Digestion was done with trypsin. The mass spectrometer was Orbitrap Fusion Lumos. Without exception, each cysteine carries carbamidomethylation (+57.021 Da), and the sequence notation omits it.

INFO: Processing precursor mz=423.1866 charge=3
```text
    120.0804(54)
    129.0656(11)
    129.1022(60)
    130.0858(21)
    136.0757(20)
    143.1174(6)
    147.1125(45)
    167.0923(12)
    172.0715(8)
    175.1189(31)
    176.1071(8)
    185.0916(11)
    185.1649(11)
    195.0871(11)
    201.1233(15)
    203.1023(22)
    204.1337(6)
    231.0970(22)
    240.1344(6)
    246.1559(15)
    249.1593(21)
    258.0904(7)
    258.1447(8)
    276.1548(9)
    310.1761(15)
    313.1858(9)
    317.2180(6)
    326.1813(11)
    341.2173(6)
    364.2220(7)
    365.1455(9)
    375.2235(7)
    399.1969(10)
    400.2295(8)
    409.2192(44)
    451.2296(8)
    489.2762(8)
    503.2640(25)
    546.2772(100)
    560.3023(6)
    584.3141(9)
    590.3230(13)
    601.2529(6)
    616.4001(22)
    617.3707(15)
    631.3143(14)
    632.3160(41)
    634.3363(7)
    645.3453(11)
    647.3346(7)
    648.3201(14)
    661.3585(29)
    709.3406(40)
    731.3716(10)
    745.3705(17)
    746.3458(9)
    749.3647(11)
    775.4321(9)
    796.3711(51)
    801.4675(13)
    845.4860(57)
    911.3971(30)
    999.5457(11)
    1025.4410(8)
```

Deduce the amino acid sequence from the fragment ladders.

With m/z 423.1866 and charge 3+, the precursor has a neutral mass of 1266.538 Da.

For the y series, read from the C-terminus and start from water plus a proton (19.018):
y1 175.1189: +156.1011 = R
y2 246.1559: +71.0370 = A
y3 409.2192: +163.0633 = Y
y4 546.2772: +137.0580 = H
y5 709.3406: +163.0634 = Y
y6 796.3711: +87.0305 = S
y7 911.3971: +115.0260 = D
y8 1025.4410: +114.0439 = N
Mass difference, last y ion to MH+: 242.10 = perhaps N + Q (order unknown)

Combined: (242.10 Da)NDSYHYAR. These steps give only the mass of each gap.

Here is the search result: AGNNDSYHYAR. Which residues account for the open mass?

The gap of 242.10 is AGN, calculated 242.102.
Its calculated mass is 1266.538 Da, and the precursor gives 1266.538.

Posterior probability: 0.99
Peak annotations: y1 at 175.12, y2 at 246.16, y3 at 409.22, y4 at 546.28, y5 at 709.34, y6 at 796.37, y7 at 911.40, y8 at 1025.44, b2 at 129.07, immonium Y at 136.08